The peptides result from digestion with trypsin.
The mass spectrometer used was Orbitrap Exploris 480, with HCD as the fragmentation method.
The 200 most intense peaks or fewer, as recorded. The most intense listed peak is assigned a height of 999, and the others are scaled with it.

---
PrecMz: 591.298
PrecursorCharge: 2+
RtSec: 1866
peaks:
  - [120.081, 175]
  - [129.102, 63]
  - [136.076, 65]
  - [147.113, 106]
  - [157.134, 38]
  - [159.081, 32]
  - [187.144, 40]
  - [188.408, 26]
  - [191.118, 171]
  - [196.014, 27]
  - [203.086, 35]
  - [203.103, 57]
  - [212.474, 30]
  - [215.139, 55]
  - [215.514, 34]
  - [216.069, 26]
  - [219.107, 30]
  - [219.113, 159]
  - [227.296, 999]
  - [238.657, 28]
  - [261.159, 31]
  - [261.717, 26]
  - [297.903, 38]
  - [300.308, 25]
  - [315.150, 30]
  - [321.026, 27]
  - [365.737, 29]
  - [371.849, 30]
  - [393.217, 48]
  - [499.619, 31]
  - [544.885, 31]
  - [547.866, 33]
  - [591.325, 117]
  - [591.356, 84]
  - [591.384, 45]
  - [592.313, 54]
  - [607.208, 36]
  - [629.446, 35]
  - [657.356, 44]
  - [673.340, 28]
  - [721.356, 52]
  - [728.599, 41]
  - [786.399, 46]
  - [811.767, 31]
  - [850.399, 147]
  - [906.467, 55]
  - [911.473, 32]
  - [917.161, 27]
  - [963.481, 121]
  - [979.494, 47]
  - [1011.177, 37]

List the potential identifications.
AFLEEAQVM(ox)K (high, 99%)

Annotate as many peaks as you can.
ion	m/z
immonium F	120.081
y1-H2O	129.102
y1	147.113
a2	191.118
b2	219.113
y3	393.217
y6-CH4SO	657.356
y6	721.356
y7-CH4SO	786.399
y7	850.399
y8	963.481

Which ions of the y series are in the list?
y1, y3, y6, y7 and y8.

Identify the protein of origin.
Tyrosine-protein kinase Fgr (FGR, P09769), residues 302 to 311.

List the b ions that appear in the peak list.
b2.

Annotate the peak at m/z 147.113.
m/z 147.113 is labelled y1, which refers to the last residue (K), charge 1+.